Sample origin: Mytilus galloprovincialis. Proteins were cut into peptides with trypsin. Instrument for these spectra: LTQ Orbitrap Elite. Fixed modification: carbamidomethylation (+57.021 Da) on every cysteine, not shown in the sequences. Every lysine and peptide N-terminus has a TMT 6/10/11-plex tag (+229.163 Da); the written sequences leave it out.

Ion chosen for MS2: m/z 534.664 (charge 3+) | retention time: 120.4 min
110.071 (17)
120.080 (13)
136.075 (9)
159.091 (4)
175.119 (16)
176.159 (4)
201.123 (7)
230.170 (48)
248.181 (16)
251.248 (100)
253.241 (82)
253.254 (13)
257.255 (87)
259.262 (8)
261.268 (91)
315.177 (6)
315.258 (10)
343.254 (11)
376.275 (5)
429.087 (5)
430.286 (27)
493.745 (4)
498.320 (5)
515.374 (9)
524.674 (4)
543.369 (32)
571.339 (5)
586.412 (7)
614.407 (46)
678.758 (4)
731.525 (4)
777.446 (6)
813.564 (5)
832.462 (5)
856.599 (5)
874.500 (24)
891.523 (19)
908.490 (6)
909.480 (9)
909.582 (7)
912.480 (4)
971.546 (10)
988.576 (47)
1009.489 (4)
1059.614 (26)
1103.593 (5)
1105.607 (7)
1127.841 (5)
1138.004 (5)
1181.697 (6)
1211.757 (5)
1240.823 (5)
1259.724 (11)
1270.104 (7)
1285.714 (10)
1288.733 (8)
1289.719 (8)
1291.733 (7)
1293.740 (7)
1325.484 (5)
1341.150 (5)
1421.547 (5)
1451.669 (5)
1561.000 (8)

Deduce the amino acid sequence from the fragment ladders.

With a charge of 3+, the precursor at m/z 534.664 amounts to 1600.970 Da as a neutral molecule.

y ladder, starting at 19.018 for water plus a proton, read from the C-terminus:
y1 175.119: +156.101 = R
y ion 891.523: +716.404 = a stretch that the mass alone does not identify
y ion 988.576: +97.053 = P
y ion 1059.614: +71.038 = A
y ion 1259.724: +200.110 = maybe L/I + S, or T + V; order not shown
Mass difference, last y ion to MH+: 342.25 = L/I with the terminal +229.16

From a start of one proton (1.007), the b ions read from the N-terminal end:
b1 343.254: +342.247 = L/I with the terminal +229.16
b2 430.286: +87.032 = S
b3 543.369: +113.083 = L/I
b4 614.407: +71.038 = A

From these steps alone: LSLAP<gap 716.404>R. Each L may be isoleucine.

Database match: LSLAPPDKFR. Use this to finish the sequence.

PDK[+229.1629]F weighs 716.406, for the gap of 716.404.
Peptide mass: 1600.971 Da (calculated).

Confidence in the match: 0.99
Peak identities: 175.119 (y1) | 891.523 (y5) | 988.576 (y6) | 1059.614 (y7) | 1259.724 (y9) | 343.254 (b1) | 430.286 (b2) | 543.369 (b3) | 614.407 (b4) | 777.446 (y4-17) | 874.500 (y5-17) | 971.546 (y6-17) | 315.258 (a1) | 515.374 (a3) | 586.412 (a4) | 120.080 (imm(F)) | 230.170 (tag ion)